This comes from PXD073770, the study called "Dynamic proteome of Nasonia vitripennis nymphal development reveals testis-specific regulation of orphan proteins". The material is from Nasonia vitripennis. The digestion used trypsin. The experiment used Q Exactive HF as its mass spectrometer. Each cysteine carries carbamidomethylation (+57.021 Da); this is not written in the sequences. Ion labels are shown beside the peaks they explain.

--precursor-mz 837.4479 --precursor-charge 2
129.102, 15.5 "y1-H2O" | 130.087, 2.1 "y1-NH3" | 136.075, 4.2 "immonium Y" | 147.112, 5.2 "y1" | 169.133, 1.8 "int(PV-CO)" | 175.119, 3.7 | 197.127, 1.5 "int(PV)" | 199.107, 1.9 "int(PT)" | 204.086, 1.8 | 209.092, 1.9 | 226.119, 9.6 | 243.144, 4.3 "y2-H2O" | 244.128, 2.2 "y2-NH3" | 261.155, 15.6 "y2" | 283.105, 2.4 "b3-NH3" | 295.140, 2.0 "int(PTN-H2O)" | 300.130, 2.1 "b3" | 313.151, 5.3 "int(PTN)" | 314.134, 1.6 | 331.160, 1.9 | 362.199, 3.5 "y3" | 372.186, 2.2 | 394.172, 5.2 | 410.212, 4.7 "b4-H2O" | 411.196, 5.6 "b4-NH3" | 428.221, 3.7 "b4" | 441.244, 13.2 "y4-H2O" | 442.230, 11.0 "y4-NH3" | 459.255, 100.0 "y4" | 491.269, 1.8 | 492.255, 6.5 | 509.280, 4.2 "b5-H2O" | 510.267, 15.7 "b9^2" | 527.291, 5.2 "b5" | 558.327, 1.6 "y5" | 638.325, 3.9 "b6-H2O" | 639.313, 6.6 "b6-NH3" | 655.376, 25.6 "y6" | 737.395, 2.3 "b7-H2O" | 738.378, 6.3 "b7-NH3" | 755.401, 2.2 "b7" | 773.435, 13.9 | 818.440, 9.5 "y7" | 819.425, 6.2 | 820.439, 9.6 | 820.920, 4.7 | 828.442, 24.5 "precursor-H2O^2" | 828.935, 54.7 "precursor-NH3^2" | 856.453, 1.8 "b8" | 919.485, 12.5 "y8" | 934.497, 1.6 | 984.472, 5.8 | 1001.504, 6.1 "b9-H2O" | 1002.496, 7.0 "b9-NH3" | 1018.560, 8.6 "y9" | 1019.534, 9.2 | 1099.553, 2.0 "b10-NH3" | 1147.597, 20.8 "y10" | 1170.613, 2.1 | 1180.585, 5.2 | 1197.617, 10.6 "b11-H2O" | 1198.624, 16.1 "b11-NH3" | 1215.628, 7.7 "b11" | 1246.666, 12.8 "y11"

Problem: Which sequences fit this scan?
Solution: QGNKVEVTYPVPTNK 99%

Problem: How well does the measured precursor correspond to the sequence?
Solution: theoretical_mz=837.4465; error=+1.7 ppm.

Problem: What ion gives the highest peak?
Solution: That's y4 at m/z 459.255, in other words the last 4 residues (PTNK), charge 1+.